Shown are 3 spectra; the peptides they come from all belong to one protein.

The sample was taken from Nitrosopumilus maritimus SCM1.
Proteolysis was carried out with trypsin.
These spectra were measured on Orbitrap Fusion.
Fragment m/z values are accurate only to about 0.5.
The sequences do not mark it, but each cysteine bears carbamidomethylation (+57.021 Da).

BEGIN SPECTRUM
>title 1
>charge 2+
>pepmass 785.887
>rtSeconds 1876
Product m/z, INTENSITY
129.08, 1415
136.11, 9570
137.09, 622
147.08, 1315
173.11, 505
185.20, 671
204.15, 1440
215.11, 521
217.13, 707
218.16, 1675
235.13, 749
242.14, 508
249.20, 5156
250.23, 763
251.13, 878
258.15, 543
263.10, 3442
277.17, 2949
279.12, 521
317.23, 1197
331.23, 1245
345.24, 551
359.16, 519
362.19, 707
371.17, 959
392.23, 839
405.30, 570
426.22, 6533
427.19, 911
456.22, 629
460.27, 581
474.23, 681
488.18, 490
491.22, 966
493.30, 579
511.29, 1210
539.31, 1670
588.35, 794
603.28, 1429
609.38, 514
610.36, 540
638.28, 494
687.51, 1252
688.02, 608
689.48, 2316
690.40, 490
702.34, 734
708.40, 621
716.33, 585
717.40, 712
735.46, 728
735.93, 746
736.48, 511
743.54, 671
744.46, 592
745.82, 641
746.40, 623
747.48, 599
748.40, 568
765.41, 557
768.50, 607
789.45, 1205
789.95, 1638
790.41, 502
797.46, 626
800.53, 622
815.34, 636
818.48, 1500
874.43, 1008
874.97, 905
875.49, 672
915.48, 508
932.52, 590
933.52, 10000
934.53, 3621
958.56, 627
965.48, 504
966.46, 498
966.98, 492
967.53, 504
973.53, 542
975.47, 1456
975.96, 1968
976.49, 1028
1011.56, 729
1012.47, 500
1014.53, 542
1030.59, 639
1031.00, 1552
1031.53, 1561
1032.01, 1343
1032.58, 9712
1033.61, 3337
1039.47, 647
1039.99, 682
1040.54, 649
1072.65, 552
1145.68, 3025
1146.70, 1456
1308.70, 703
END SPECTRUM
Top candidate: FDYLVDETQEIAK (prob. 99%)
Identified fragments: 129.08 [y1-H2O] | 136.11 [immonium Y] | 147.08 [y1] | 218.16 [y2] | 235.13 [a2] | 263.10 [b2] | 331.23 [y3] | 345.24 [y6++] | 426.22 [b3] | 427.19 [b3 isotope] | 460.27 [y4] | 511.29 [a4] | 539.31 [b4] | 588.35 [y5] | 610.36 [a5] | 638.28 [b5] | 689.48 [y6] | 690.40 [y6 isotope] | 735.46 [b6-H2O] | 800.53 [y7-H2O] | 818.48 [y7] | 915.48 [y8-H2O] | 933.52 [y8] | 934.53 [y8 isotope] | 965.48 [b8-H2O] | 1014.53 [y9-H2O] | 1032.58 [y9] | 1033.61 [y9 isotope] | 1145.68 [y10] | 1146.70 [y10 isotope] | 1308.70 [y11]

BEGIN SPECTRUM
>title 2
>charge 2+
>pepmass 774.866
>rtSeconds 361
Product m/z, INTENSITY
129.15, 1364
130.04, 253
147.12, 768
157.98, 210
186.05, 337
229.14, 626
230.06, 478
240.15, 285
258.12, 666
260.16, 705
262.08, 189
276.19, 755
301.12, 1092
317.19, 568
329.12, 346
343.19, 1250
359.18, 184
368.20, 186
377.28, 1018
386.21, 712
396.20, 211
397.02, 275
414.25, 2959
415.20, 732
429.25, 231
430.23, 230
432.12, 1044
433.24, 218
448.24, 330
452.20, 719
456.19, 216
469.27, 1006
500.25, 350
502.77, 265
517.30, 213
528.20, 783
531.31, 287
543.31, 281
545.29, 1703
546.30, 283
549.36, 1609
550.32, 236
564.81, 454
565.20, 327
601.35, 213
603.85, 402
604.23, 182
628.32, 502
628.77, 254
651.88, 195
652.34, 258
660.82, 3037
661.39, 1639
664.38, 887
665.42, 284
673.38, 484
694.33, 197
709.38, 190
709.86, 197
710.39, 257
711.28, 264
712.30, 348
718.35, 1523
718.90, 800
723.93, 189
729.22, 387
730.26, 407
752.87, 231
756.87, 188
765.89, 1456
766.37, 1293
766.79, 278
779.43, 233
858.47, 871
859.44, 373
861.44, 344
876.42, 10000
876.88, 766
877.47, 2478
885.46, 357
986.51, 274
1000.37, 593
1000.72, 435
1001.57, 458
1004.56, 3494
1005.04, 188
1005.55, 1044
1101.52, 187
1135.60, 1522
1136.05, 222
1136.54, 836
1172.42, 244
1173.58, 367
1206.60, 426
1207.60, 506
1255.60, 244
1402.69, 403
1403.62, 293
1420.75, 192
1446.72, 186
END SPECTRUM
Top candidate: IDNAMKPDDTATEK (prob. 99%)
Identified fragments: 129.15 [y1-H2O] | 147.12 [y1] | 229.14 [b2] | 258.12 [y2-H2O] | 276.19 [y2] | 343.19 [b3] | 377.28 [y3] | 396.20 [b4-H2O] | 414.25 [b4] | 415.20 [b4 isotope] | 448.24 [y4] | 502.77 [y9++] | 517.30 [a5] | 528.20 [b5-NH3] | 531.31 [y5-H2O] | 545.29 [b5] | 546.30 [b5 isotope] | 549.36 [y5] | 550.32 [y5 isotope] | 603.85 [y11++] | 660.82 [y12++] | 664.38 [y6] | 665.42 [y6 isotope] | 673.38 [b6] | 718.35 [y13++] | 765.89 [parent-H2O++] | 779.43 [y7] | 858.47 [y8-H2O] | 876.42 [y8] | 885.46 [b8] | 986.51 [y9-H2O] | 1004.56 [y9] | 1101.52 [b10] | 1135.60 [y10] | 1206.60 [y11] | 1255.60 [b12-H2O] | 1402.69 [b13] | 1403.62 [b13 isotope]

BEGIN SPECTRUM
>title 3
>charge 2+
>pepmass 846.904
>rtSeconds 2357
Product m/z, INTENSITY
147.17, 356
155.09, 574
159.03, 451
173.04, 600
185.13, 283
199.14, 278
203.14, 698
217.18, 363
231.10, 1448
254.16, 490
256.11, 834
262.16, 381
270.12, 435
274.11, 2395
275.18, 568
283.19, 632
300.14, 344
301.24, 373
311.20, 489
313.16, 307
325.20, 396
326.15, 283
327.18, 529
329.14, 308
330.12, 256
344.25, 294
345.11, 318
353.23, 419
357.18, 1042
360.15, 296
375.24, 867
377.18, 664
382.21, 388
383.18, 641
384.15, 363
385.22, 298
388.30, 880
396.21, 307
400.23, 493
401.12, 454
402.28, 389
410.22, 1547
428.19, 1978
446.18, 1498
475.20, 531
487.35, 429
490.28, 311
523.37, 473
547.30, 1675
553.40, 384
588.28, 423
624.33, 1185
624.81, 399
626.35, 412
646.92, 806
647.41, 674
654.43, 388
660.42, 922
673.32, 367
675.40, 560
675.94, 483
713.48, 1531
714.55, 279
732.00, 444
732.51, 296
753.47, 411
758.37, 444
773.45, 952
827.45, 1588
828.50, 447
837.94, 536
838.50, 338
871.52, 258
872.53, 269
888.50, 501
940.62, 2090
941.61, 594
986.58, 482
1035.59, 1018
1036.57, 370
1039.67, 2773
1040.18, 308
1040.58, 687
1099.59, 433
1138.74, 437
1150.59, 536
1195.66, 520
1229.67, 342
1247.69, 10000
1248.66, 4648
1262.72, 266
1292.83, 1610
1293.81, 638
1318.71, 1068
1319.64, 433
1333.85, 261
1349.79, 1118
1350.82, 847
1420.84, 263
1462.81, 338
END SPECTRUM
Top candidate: TGDTAPDFDLLGIDDK (prob. 99%)
Identified fragments: 147.17 [y1] | 159.03 [b2] | 256.11 [b3-H2O] | 262.16 [y2] | 274.11 [b3] | 357.18 [b4-H2O] | 360.15 [y3-NH3] | 375.24 [b4] | 377.18 [y3] | 428.19 [b5-H2O] | 446.18 [b5] | 490.28 [y4] | 547.30 [y5] | 624.33 [y11++] | 660.42 [y6] | 773.45 [y7] | 871.52 [y8-NH3] | 888.50 [y8] | 1035.59 [y9] | 1036.57 [y9 isotope] | 1150.59 [y10] | 1229.67 [y11-H2O] | 1247.69 [y11] | 1248.66 [y11 isotope] | 1318.71 [y12] | 1319.64 [y12 isotope]

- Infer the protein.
  Alkyl hydroperoxide reductase/ Thiol specific antioxidant/ Mal allergen (Nmar_1496, A9A4T8).

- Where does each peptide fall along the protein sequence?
  TGDTAPDFDLLGIDDK (12-27), FDYLVDETQEIAK (102-114), IDNAMKPDDTATEK (139-152).

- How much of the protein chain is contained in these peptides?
  Of 184 residues, they cover 43 (23%).